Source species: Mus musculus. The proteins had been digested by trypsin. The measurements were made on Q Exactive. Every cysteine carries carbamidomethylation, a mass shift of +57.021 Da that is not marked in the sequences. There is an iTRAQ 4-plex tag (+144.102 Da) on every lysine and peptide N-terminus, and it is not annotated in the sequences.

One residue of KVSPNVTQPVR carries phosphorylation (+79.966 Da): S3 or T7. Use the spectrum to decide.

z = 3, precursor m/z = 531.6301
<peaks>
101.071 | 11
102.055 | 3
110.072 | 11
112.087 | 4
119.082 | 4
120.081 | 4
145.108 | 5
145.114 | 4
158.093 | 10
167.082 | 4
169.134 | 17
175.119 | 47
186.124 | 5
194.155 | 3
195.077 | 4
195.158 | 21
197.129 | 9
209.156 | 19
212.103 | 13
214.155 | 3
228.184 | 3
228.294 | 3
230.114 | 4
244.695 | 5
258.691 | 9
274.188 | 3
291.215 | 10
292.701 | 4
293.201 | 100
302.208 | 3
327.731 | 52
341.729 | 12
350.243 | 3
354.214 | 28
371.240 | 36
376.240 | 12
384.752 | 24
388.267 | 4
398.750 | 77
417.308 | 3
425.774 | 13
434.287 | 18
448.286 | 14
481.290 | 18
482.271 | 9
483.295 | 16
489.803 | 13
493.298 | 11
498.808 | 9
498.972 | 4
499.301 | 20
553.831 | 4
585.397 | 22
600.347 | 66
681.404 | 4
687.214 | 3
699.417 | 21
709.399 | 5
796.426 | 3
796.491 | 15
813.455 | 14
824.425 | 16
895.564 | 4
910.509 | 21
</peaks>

The peptide is KVS[+79.9663]PNVTQPVR, with the modification on S3. The evidence from y5 at 600.347, y6 at 699.417 and y8 at 910.509 fits S3 and not T7.

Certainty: near certain
Explained peaks:
ion	m/z
immonium Q	101.07
immonium R-NH3	112.09
tag ion	145.11
y1-NH3	158.09
int PV-CO	169.13
y1	175.12
y3(2+)	186.12
int PV	197.13
b1(2+)	209.16
int PN	212.10
int TQ	230.11
b2(2+)	258.69
y2	274.19
b3-H3PO4(2+)	293.20
b4-H3PO4(2+)	341.73
y3-NH3	354.21
y3	371.24
b5-H3PO4(2+)	398.75
b1	417.31
b6-H3PO4(2+)	448.29
y4-H2O	481.29
y4-NH3	482.27
b7-H3PO4(2+)	498.81
parent-H3PO4(3+)	498.97
y4	499.30
b3-H3PO4	585.40
y5	600.35
y6-H2O	681.40
y6	699.42
y7-NH3	796.43
b5-H3PO4	796.49
y7	813.46
b6-H3PO4	895.56
y8	910.51